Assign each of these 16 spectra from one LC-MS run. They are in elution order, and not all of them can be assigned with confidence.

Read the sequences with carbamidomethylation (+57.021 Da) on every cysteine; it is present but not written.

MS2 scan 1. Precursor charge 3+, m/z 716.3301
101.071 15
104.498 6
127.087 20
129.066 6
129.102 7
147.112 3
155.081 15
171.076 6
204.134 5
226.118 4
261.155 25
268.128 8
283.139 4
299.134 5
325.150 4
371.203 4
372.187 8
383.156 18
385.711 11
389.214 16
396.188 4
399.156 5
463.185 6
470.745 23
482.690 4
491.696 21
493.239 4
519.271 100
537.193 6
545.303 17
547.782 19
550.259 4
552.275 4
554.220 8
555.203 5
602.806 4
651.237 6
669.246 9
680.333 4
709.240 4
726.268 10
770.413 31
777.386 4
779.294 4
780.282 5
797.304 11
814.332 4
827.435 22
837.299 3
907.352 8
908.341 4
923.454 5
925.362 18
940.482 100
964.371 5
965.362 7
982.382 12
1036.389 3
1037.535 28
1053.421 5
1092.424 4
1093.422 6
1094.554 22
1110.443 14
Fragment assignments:
  1094.55 y9
  547.78 y9 2+
  268.13 b4 2+
  925.36 b7
  463.19 b7 2+
  982.38 b8
  491.70 b8 2+
  1053.42 b9
  602.81 y11-H2O 2+
  907.35 b7-H2O
  908.34 b7-NH3
  964.37 b8-H2O
  965.36 b8-NH3
  482.69 b8-H2O 2+
  1036.39 b9-NH3
Leading candidate: AFRCETCGASFVRDDSLR
P(correct): 30%
Close rivals: something else (70%)

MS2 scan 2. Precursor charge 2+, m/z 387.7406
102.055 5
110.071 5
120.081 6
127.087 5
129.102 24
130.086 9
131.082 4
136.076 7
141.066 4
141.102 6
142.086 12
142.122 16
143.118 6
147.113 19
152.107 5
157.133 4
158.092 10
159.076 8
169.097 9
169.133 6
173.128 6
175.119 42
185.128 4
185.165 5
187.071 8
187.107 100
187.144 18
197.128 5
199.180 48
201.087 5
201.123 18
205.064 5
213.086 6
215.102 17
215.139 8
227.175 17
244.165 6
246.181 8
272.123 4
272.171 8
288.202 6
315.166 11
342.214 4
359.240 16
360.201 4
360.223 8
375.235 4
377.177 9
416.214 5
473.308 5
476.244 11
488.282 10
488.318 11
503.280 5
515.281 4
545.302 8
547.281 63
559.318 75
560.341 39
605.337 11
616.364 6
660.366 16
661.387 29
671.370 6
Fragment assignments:
  147.11 y1
  246.18 y2
  360.22 y3
  473.31 y4
  560.34 y5
  661.39 y6
  215.14 b2
  129.10 y1-H2O
  130.09 y1-NH3
  342.21 y3-H2O
  197.13 b2-H2O
  187.14 a2
Leading candidate: LTSLNVK
P(correct): 98%
Close rivals: none
Molecular formula: C34H63N9O11
Share of listed intensity explained: 20%
Stretches of unproven order: none

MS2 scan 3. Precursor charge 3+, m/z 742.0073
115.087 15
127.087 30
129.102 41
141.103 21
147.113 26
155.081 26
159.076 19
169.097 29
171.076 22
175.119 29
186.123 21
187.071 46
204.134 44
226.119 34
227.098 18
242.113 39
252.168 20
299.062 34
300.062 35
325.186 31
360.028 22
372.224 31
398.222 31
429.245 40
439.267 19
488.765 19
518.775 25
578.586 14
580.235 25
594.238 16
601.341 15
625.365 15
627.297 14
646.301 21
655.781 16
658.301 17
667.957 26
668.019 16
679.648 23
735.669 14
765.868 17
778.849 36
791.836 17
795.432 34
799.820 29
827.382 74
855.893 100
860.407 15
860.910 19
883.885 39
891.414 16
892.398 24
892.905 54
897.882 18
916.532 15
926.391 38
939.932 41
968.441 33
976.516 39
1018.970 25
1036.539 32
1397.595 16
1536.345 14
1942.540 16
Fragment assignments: no ion series assigned
Leading candidate: not identified

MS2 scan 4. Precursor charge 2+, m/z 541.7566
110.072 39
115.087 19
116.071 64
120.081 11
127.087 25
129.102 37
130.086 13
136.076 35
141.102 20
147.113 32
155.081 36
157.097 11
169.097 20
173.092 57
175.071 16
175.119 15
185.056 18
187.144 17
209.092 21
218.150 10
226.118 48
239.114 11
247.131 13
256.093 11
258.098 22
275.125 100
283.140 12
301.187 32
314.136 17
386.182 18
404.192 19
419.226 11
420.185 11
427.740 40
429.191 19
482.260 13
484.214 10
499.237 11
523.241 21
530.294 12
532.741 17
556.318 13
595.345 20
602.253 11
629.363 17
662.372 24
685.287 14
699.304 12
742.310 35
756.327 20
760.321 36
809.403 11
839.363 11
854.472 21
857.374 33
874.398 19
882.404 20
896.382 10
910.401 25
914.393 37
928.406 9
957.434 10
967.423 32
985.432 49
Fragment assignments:
  147.11 y1
  662.37 y6
  809.40 y7
  129.10 y1-H2O
  130.09 y1-NH3
  185.06 b2-H2O
  256.09 b3-H2O
  175.07 a2
  532.74 precursor-H2O 2+
Leading candidate: DSAM[+15.9949]DLSSLK
P(correct): 90%
Close rivals: none
Molecular formula: C43H75N11O19S
Share of listed intensity explained: 12%
Organism: Homo sapiens
Stretches of unproven order: D1-A3, D5-L9

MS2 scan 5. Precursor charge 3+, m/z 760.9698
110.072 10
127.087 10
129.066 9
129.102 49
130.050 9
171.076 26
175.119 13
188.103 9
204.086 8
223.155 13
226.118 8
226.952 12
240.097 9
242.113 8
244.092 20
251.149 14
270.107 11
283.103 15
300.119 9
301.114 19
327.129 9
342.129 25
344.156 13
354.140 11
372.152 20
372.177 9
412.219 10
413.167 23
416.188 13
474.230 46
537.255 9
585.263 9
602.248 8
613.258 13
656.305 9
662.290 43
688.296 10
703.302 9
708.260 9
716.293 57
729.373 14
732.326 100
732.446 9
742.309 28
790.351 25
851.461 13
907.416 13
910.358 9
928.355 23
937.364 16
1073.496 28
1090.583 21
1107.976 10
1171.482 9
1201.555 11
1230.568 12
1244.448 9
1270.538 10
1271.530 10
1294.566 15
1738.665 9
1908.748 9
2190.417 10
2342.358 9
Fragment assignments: no ion series assigned
Leading candidate: no confident match

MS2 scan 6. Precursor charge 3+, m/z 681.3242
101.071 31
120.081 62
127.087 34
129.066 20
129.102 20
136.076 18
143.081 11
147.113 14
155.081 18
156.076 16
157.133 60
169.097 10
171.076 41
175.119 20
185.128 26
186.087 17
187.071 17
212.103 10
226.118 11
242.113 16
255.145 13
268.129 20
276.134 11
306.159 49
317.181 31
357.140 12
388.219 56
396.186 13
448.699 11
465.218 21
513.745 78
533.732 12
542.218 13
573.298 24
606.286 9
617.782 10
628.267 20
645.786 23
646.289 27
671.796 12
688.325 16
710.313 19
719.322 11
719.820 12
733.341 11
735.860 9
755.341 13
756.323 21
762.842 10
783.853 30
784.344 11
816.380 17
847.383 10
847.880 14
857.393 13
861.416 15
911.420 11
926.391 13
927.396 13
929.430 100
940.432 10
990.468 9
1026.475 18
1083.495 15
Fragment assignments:
  175.12 y1
  306.16 y2
  861.42 y7
  990.47 y8
  735.86 y12 2+
  929.43 y15 2+
  185.13 b2
  617.78 b11-H2O 2+
  157.13 a2
  101.07 Imm-Q
Leading candidate: ALEEETKNHEAQIQDMR
P(correct): 75%
Close rivals: something else (25%)

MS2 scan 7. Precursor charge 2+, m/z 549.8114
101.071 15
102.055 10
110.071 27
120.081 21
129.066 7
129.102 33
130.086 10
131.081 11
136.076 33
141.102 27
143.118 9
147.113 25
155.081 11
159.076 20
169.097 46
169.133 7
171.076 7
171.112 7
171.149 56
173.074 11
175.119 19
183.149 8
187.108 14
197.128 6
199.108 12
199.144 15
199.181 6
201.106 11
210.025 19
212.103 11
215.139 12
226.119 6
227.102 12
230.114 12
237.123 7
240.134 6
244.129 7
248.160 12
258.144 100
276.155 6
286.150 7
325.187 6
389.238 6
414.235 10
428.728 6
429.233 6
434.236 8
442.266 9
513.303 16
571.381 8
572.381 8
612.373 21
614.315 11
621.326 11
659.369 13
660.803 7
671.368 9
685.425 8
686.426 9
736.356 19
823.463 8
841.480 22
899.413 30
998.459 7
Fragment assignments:
  147.11 y1
  276.16 y2
  841.48 y8
  258.14 b2
  823.46 b8
  129.10 y1-H2O
  130.09 y1-NH3
  414.24 y4-H2O
  513.30 y5-H2O
  612.37 y6-H2O
  240.13 b2-H2O
  325.19 b6-H2O 2+
  102.06 Imm-E
Leading candidate: KENPVVVGEK
P(correct): 35%
Close rivals: GAKGEPAVIEK (5%); something else (60%)
Another sequence also explains some of the peaks.

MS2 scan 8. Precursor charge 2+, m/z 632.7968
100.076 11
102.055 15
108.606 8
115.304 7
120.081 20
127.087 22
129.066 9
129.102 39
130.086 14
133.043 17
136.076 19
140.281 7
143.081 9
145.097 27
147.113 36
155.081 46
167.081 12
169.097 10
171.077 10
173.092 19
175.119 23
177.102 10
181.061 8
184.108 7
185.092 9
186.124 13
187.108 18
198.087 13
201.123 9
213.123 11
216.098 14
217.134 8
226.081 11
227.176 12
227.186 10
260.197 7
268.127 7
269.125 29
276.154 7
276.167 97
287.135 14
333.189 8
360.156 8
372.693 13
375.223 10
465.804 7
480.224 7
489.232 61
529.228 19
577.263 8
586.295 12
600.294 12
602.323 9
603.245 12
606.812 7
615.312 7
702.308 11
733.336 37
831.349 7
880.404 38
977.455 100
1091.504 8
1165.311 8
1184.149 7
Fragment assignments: no ion series assigned
Leading candidate: unassigned

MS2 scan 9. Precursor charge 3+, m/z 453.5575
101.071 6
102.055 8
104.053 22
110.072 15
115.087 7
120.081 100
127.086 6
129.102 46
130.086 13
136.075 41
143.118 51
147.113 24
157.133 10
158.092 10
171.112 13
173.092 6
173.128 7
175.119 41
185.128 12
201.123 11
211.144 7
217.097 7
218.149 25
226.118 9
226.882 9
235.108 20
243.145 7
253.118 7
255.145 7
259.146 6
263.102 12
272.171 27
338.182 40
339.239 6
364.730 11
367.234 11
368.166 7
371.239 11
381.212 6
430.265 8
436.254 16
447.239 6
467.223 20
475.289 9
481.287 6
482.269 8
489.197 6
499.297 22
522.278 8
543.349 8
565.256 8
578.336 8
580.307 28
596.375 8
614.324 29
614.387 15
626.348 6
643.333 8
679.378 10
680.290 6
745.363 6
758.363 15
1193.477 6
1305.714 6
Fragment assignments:
  175.12 y1
  338.18 y2
  467.22 y3
  580.31 y4
  679.38 y5
  680.29 b6
  158.09 y1-NH3
  226.12 b2-H2O
  102.06 Imm-E
  136.08 Imm-Y
Leading candidate: DKADSYVLEYR
P(correct): 90%
Close rivals: none
Molecular formula: C60H91N15O21
Share of listed intensity explained: 22%
Organism: Homo sapiens
Stretches of unproven order: D1-Y6

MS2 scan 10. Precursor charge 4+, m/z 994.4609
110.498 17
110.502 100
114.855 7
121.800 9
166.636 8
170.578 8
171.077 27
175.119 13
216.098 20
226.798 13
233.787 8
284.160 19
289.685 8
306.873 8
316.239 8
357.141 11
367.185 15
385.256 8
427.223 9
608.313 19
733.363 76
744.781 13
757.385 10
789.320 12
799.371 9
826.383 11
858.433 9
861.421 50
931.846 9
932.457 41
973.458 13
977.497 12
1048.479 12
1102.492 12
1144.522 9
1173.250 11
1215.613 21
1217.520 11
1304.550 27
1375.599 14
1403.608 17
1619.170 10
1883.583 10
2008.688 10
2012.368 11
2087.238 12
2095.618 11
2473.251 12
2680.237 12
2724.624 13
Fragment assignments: no ion series assigned
Leading candidate: none found

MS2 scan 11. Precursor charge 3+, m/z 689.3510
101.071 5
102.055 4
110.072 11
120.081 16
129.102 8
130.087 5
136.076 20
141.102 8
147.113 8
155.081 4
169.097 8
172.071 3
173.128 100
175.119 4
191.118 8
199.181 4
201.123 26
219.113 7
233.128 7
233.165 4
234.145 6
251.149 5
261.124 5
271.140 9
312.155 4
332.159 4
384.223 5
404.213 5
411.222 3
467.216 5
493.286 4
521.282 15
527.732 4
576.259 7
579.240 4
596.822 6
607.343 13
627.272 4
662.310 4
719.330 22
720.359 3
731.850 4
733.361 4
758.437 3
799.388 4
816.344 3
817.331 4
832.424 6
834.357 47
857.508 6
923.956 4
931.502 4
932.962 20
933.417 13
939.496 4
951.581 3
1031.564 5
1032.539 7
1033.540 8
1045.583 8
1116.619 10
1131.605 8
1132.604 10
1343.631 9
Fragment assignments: no ion series assigned
Leading candidate: no confident match

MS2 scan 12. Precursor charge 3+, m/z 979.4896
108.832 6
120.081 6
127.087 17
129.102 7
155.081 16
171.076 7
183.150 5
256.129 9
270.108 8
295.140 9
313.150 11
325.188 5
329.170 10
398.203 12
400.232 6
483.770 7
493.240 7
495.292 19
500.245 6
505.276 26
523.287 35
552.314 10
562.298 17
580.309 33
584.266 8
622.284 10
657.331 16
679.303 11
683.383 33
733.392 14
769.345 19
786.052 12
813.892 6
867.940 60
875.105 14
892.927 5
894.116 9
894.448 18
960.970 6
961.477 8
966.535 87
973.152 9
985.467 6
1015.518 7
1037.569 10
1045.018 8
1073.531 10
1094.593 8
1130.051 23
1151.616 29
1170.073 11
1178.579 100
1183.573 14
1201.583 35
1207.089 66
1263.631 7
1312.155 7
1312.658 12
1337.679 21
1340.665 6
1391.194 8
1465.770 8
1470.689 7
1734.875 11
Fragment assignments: no ion series assigned
Leading candidate: no confident match

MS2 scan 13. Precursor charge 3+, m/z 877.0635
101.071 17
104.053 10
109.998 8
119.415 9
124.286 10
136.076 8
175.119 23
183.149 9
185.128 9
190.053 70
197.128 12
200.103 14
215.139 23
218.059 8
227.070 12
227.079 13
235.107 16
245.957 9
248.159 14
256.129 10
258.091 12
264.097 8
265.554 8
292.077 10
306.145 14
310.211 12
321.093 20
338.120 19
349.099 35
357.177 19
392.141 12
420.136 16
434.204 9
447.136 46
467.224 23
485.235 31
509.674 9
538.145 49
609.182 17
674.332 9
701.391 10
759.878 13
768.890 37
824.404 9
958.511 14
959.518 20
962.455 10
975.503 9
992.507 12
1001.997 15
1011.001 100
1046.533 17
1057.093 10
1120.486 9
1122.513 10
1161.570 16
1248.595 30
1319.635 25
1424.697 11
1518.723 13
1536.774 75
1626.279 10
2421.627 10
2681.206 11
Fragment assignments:
  175.12 y1
  701.39 y6
  1536.77 y14
  768.89 y14 2+
  1011.00 y19 2+
  190.05 b1
  321.09 b2
  538.15 b4
  609.18 b5
  759.88 y14-H2O 2+
  824.40 y15-NH3 2+
  1002.00 y19-H2O 2+
  256.13 internal APS
  349.10 internal MCG
  357.18 internal PSAT
  420.14 internal MCGA
  485.24 internal PSATQ
  101.07 Imm-Q
  104.05 Imm-M
Leading candidate: [+42.0106]-M[+15.9949]MCGAPSATQPATAETQHIADQVR
P(correct): 85%
Close rivals: something else (15%)
Molecular formula: C106H173N33O39S3
Share of listed intensity explained: 49%
Organism: Homo sapiens
Stretches of unproven order: C3-G4, P6-Q10, P11-H18, I19-V23

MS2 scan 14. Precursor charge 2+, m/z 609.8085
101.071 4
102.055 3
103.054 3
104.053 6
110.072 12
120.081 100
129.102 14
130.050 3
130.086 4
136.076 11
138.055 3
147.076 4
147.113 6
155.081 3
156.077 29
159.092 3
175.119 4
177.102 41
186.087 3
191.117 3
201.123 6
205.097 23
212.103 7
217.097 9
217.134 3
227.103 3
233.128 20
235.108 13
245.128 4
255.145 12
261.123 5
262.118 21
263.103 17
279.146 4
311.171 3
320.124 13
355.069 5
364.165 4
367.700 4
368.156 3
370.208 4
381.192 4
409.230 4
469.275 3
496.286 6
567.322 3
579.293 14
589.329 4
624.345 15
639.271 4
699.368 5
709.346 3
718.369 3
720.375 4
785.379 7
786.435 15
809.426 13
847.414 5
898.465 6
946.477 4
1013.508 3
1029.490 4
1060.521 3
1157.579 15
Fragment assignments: no ion series assigned
Leading candidate: none found

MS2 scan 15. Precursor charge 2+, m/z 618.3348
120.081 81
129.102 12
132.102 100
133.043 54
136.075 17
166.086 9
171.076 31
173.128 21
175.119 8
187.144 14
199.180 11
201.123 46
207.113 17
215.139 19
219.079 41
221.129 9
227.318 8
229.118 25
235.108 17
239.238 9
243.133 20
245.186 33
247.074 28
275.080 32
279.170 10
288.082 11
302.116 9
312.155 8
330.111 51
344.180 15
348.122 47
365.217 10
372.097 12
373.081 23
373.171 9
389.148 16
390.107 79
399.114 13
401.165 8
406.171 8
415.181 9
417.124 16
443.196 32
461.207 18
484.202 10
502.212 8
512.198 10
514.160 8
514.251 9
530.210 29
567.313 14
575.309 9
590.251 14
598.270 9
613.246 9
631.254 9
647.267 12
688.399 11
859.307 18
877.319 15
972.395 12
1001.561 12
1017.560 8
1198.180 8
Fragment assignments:
  175.12 y1
  575.31 y5
  688.40 y6
  1001.56 y9
  235.11 b2
  207.11 a2
  120.08 Imm-F
Leading candidate: SFEALLADLTR
P(correct): 35%
Close rivals: something else (65%)

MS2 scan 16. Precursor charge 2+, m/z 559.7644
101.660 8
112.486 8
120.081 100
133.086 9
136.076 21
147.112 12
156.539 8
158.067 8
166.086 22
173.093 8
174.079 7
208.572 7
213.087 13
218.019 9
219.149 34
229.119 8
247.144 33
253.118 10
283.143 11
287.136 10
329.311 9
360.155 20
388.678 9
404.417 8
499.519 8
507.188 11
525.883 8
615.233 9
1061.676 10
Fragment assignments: no ion series assigned
Leading candidate: unknown

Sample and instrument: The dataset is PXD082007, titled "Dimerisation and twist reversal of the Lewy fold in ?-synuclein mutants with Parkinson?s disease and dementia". The biological source of the sample is Homo sapiens. Sample conditions: material: brain; extract: sarkosyl-insoluble fraction; clinical group: Parkinson's disease; method: label-free LC-MS/MS, Q Exactive Plus. The sample was digested using trypsin. The experiment used HCD for fragmentation.